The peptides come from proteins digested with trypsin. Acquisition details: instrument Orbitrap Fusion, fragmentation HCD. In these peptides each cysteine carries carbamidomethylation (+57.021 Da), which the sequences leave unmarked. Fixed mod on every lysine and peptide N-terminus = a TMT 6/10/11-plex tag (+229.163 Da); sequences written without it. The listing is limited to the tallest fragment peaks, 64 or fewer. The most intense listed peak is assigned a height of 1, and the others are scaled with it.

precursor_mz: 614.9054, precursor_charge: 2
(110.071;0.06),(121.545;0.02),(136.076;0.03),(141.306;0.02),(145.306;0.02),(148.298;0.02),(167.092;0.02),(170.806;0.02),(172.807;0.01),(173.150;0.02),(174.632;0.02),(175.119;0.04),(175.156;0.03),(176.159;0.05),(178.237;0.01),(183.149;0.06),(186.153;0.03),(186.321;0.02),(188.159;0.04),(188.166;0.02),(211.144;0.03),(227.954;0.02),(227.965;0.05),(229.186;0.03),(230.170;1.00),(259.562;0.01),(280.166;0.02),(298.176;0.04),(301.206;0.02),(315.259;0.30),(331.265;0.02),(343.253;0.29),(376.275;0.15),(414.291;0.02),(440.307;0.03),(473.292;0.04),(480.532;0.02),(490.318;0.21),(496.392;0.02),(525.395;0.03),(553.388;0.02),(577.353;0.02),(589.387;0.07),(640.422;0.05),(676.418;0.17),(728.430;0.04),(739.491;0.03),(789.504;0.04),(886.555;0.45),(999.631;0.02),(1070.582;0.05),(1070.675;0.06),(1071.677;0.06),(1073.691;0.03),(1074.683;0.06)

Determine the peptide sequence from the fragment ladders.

The neutral mass calculated from the precursor m/z 614.9054 and charge 2+ is 1227.796 Da.

y ions: C-terminus first, starting mass water plus a proton (19.018):
y1 376.275: +357.257 = K(+229.16)
y2 490.318: +114.043 = N
y3 589.387: +99.069 = V
y4 676.418: +87.031 = S
y5 789.504: +113.086 = L/I
y6 886.555: +97.051 = P
Delta mass, final y ion to intact peptide (MH+): 342.25 = L/I with the terminal +229.16

b ladder, read from the N-terminal end, beginning with a proton (1.007):
b1 343.253: +342.246 = L/I with the terminal +229.16
b2 440.307: +97.054 = P
b3 553.388: +113.081 = L/I
b4 640.422: +87.034 = S
b5 739.491: +99.069 = V
From the final b ion to the whole peptide (MH+ minus water): 471.30 = a mass that would fit K(+229.16) + N

Match: LPLSVNK, calculated mass 1227.796 Da. These steps cannot tell L from I.

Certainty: very strong
What each peak is: 376.275 is y1, 490.318 is y2, 589.387 is y3, 676.418 is y4, 789.504 is y5, 886.555 is y6, 343.253 is b1, 440.307 is b2, 553.388 is b3, 640.422 is b4, 739.491 is b5, 473.292 is y2-NH3, 315.259 is a1, 525.395 is a3, 183.149 is internal PL-CO, 211.144 is internal PL, 280.166 is internal PLS-H2O, 298.176 is internal PLS, 230.170 is intact tag